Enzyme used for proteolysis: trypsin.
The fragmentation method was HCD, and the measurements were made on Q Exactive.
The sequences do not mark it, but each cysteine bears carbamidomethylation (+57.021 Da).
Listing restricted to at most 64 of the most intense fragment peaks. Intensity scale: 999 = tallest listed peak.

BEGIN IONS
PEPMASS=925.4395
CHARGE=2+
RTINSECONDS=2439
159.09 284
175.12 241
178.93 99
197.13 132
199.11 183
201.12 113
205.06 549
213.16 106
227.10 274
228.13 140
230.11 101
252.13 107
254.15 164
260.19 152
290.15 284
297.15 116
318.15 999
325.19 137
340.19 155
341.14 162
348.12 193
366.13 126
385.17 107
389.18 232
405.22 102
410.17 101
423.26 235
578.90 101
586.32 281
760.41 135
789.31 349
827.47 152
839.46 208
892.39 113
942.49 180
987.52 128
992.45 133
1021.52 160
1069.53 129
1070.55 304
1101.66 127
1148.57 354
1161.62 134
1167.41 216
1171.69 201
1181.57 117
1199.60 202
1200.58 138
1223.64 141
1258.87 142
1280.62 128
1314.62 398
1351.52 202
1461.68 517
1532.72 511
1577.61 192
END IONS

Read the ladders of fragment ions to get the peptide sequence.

The precursor m/z of 925.4395 at charge 2+ translates to a neutral mass of 1848.864 Da.

y ions: C-terminus first, starting mass water plus a proton (19.018):
y2 260.19: +241.17 = possibly K + L/I
y3 423.26: +163.07 = Y
y4 586.32: +163.06 = Y
y6 827.47: +241.15 = possibly L/I + Q
y7 942.49: +115.02 = D
y8 1070.55: +128.06 = Q
y9 1199.60: +129.05 = E
y10 1314.62: +115.02 = D
y11 1461.68: +147.06 = F
y12 1532.72: +71.04 = A
Gap from the last y ion to MH+: 317.15 = a gap of unknown composition

Beginning at a proton (1.007), read the b ions from the N-terminus:
b2 205.06: +204.05 = possibly G + M(+15.99)
b3 318.15: +113.09 = L/I
b4 389.18: +71.03 = A

So far the sequence reads [gap 204.05]LAFDEQD[gap 241.15]YY[gap 241.17], with masses in place of the unread parts. Read L as L or I.

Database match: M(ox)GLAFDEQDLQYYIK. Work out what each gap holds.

- M(ox)G: calculated 204.057, observed 204.05
- LQ: calculated 241.143, observed 241.15
- IK: calculated 241.179, observed 241.17
The whole peptide comes to 1848.860 Da, against 1848.864 measured.

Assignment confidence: 99%
Explained peaks: 318.15 -> b(3); 205.06 -> b(2); 1461.68 -> y(11); 1532.72 -> y(12); 1314.62 -> y(10); 1070.55 -> y(8); 290.15 -> a(3); 586.32 -> y(4); 423.26 -> y(3); 389.18 -> b(4); 1199.60 -> y(9); 942.49 -> y(7); 254.15 -> b(3)-CH4SO; 827.47 -> y(6); 260.19 -> y(2); 325.19 -> b(4)-CH4SO; 1181.57 -> y(9)-H2O; 405.22 -> int LQY